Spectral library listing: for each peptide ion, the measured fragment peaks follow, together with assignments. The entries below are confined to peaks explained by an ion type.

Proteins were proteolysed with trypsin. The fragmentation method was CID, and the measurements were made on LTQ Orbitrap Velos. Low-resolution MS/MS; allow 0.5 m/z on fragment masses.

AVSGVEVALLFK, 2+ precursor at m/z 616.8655
258.1[5] <b3>;
294.1[14] <y2>;
297.0[6] <b4-H2O>;
315.1[6] <b4>;
386.2[11] <a5>;
396.2[5] <b5-H2O>;
407.2[21] <y3>;
414.2[22] <b5>;
520.3[32] <y4>;
521.3[5] <y4 M+1>;
531.9[62] <y10^2>;
543.2[18] <b6>;
581.4[8] <y11^2>;
591.4[27] <y5>;
607.7[67] <p-H2O^2>;
642.4[12] <b7>;
690.5[24] <y6>;
691.4[5] <y6 M+1>;
713.3[29] <b8>;
819.5[86] <y7>;
820.5[12] <y7 M+1>;
826.5[19] <b9>;
918.6[10] <y8>;
939.5[26] <b10>;
975.7[22] <y9>;
1062.7[100] <y10>;
1063.6[16] <y10 M+1>;
1086.6[16] <b11>
Match confidence: 0.99

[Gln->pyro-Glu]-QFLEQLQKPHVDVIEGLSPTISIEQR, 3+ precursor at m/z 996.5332
501.3[9] <b4>;
617.0[10] <b10^2>;
629.4[13] <b5>;
724.1[34] <b12^2>;
725.4[8] <b6-NH3>;
742.5[42] <b6>;
773.7[35] <b13^2>;
830.3[28] <b14^2 or y22^3>;
846.6[10] <y7>;
894.8[58] <b15^2>;
923.2[43] <b16^2>;
926.6[9] <y8-NH3>;
943.6[100] <y8>;
944.6[34] <y8 M+1>;
979.4[61] <b17^2>;
1023.1[13] <b18^2>;
1030.7[84] <y9>;
1031.6[49] <y9 M+1>;
1143.7[13] <y10>;
1144.8[9] <y10 M+1>;
1180.4[17] <y21^2>;
1200.8[52] <y11>;
1201.9[16] <y11 M+1>;
1244.2[10] <y22^2>;
1303.9[12] <a11>;
1329.9[28] <y12>;
1330.8[18] <y12 M+1>;
1442.9[10] <y13>;
1443.9[9] <y13 M+1>
Match confidence: 0.99